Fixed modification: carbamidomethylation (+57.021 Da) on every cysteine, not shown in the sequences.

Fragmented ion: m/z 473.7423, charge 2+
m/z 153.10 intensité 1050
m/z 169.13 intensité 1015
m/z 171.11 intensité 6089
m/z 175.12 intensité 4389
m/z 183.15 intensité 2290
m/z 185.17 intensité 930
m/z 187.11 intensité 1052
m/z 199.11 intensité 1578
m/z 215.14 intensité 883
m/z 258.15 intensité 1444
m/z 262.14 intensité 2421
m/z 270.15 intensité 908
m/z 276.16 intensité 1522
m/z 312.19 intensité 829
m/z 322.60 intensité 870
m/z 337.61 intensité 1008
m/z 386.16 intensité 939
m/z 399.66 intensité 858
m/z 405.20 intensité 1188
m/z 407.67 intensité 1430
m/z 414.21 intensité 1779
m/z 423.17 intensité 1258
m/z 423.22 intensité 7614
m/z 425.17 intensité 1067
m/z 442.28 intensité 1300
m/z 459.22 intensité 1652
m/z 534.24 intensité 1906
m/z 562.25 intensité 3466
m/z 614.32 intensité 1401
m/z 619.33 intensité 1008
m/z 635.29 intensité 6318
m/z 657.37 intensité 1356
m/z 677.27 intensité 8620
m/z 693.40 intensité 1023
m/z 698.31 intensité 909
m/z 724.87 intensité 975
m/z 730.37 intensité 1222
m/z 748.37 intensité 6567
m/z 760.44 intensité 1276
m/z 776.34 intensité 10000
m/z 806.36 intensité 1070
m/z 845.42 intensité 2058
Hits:
- TPLTEEEK [99%]
Modifications: none
Chemical formula: C40H67N9O17
Mass error: +4.8 ppm
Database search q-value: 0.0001
Source protein: Uncharacterized protein aq_1680 (aq_1680, O67591)
Position in protein: 185-192
Neutral mass: 945.470 Da
Residues whose order the peaks leave open: E7-K8
Fragment ions: y7++ 423.22; y6 748.37; y5 635.29; a2 171.11; y7 845.42; y4 534.24; y7-H2O++ 414.21; b2 199.11; y2 276.16; y2-H2O 258.15; y6-H2O 730.37; y3 405.20; internal LT 215.14; b3 312.19

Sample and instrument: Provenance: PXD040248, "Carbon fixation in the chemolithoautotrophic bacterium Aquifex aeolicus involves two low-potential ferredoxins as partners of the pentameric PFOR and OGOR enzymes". The sample was sourced from Aquifex aeolicus. Recorded for this sample: strain: VF5; material: cells; medium: SME mineral medium with thiosulfate under H2/CO2; time: late exponential phase; extract: total protein extract (5% SDS), S-Trap digestion. Protein cleavage by trypsin. The mass spectrometer used was Q Exactive, with HCD as the fragmentation method.